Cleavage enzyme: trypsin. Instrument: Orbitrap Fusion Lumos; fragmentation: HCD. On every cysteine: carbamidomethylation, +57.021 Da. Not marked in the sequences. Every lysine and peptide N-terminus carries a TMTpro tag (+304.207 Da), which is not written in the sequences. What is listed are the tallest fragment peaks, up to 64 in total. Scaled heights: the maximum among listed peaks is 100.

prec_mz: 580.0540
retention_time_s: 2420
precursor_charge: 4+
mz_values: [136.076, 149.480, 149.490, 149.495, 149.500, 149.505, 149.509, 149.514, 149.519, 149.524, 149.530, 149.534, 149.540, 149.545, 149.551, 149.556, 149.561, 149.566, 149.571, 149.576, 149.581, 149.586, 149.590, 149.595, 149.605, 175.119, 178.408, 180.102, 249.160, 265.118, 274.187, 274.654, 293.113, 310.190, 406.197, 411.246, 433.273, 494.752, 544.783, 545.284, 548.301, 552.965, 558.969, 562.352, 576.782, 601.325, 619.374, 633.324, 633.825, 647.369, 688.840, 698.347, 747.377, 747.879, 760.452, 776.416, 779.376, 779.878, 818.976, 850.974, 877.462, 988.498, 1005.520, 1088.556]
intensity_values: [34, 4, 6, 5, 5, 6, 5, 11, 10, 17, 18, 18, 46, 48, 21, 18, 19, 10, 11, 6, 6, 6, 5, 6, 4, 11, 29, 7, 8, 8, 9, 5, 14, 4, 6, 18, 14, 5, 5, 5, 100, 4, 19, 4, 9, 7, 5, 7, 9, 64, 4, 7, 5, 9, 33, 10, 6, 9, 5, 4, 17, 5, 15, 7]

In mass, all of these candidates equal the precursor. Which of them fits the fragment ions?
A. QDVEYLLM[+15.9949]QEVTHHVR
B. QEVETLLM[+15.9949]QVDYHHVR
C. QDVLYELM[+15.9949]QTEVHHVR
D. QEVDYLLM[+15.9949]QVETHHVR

C - QDVLYELM[+15.9949]QTEVHHVR. Matching b and y ions: 12 for A, 6 for B, 14 for C and 11 for D.

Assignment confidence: confident
Marked peaks:
m/z 136.076: immonium Y
m/z 175.119: y1
m/z 265.118: internal YE-CO
m/z 274.187: y2
m/z 274.654: y4++
m/z 293.113: internal YE
m/z 406.197: internal LYE
m/z 411.246: y3
m/z 433.273: b1
m/z 494.752: y8-NH3++
m/z 544.783: y9-CH4SO++
m/z 545.284: y9-CH4SO++ isotope
m/z 548.301: b2
m/z 576.782: y9++
m/z 601.325: y10-CH4SO++
m/z 619.374: a3
m/z 633.324: y10++
m/z 633.825: y10++ isotope
m/z 647.369: b3
m/z 688.840: y11-H2O++
m/z 747.377: y12-CH4SO++
m/z 747.879: y12-CH4SO++ isotope
m/z 760.452: b4
m/z 776.416: y6
m/z 779.376: y12++
m/z 779.878: y12++ isotope
m/z 877.462: y7
m/z 988.498: y8-NH3
m/z 1005.520: y8
m/z 1088.556: y9-CH4SO